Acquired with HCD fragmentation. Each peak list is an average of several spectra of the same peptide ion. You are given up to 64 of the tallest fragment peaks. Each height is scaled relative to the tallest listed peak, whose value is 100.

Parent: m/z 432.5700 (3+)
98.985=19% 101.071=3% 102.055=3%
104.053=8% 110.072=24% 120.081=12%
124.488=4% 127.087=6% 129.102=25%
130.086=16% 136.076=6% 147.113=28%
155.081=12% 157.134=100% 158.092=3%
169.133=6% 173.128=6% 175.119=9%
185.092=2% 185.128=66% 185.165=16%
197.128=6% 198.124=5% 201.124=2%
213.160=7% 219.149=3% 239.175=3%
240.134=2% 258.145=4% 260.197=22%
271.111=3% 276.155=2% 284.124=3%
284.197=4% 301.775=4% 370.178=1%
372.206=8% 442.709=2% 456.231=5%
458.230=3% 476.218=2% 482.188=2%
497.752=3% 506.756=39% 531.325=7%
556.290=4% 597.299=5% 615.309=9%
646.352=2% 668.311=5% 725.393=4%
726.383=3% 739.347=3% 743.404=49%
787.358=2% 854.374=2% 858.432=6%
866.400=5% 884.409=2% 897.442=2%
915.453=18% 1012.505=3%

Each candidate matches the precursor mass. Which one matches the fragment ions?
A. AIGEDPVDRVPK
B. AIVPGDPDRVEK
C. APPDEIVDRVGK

Option B. Matched b and y ions: 3 for A, 14 for B and 1 for C.

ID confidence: very strong
Peak identities: [(102.055, "E immonium"), (127.087, "internal PG-CO"), (129.102, "y1-H2O"), (130.086, "y1-NH3"), (147.113, "y1"), (155.081, "internal PG"), (157.134, "a2"), (169.133, "internal VP-CO"), (185.128, "b2"), (185.165, "internal IV-CO"), (197.128, "internal VP"), (213.160, "internal IV"), (258.145, "y2-H2O"), (276.155, "y2"), (284.197, "b3"), (372.206, "y6^2+"), (458.230, "y8^2+"), (482.188, "internal PGDPD"), (497.752, "y9-H2O^2+"), (506.756, "y9^2+"), (531.325, "y4"), (556.290, "y10^2+"), (597.299, "internal PDRVE"), (646.352, "y5"), (725.393, "y6-H2O"), (726.383, "y6-NH3"), (743.404, "y6"), (858.432, "y7"), (897.442, "y8-H2O"), (915.453, "y8"), (1012.505, "y9")]